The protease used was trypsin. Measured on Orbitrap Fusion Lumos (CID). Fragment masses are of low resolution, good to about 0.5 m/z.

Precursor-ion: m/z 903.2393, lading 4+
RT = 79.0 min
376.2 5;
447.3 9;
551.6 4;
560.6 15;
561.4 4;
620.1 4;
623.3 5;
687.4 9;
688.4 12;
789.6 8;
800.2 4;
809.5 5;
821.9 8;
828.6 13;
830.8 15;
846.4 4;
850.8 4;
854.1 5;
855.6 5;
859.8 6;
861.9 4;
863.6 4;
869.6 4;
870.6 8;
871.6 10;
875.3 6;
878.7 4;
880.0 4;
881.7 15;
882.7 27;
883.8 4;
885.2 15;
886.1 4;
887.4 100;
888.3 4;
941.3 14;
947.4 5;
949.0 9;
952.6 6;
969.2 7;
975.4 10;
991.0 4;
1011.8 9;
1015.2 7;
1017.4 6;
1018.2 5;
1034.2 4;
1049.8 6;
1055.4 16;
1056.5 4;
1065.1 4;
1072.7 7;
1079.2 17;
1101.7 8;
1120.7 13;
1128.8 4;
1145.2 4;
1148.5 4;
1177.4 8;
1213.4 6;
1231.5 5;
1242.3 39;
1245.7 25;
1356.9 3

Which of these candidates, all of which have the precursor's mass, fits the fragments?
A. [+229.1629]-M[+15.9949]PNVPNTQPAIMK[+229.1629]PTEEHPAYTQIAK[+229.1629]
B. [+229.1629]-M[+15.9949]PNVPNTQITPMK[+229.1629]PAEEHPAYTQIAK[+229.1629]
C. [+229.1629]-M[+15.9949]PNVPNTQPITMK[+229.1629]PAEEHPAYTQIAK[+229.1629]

Option A: [+229.1629]-M[+15.9949]PNVPNTQPAIMK[+229.1629]PTEEHPAYTQIAK[+229.1629]. Matched b and y fragment ions: 23 for A, 21 for B and 21 for C.

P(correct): 0.98
Fragment ions:
| m/z | ion |
|---|---|
| 1242.3 | y18++ |
| 1245.7 | b18++ |
| 1055.4 | b24+++ |
| 830.8 | b18+++ |
| 941.3 | b21+++ |
| 1120.7 | y8 |
| 828.6 | y18+++ |
| 688.4 | y4 |
| 687.4 | b4 |
| 949.0 | b13++ |
| 447.3 | y2 |
| 789.6 | y5 |
| 1177.4 | b17++ |
| 1101.7 | y15++ |
| 952.6 | y6 |
| 376.2 | y1 |
| 1356.9 | y20++ |